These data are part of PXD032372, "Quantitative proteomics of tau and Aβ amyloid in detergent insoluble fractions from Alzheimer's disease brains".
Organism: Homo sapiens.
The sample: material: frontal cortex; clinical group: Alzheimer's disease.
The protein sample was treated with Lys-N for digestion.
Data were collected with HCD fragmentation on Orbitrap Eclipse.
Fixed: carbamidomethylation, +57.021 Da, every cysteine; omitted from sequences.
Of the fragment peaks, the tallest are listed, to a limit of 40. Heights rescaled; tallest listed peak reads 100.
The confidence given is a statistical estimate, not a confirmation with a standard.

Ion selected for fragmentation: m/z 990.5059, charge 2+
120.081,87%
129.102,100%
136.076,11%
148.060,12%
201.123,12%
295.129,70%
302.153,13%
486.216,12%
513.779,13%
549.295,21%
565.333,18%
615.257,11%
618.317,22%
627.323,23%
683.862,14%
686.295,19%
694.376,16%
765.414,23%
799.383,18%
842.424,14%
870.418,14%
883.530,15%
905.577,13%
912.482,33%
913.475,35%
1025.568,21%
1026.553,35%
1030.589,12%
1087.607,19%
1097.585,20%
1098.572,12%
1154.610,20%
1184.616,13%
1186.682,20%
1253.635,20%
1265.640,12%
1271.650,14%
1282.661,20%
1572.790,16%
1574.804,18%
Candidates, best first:
1. KVPSTEAEALASSLMGLFE [firm, 99%]
Calculated monoisotopic mass: 1978.9921 Da; Share of listed intensity explained: 45%; Backbone bonds with an ion: 8 of 18; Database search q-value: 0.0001; Organism: Homo sapiens; Observed mass: 1978.997 Da
Annotation:
ion	m/z
y1	148.060
y2	295.129
b8	842.424
b10	1026.553
b10^2	513.779
b11	1097.585
b11^2	549.295
b12	1184.616
b13	1271.650
b16	1572.790
b13-18	1253.635
b13-18^2	627.323
b14-18^2	683.862
SL internal	201.123
LMG internal	302.153
PSTEA internal	486.216
imm. F	120.081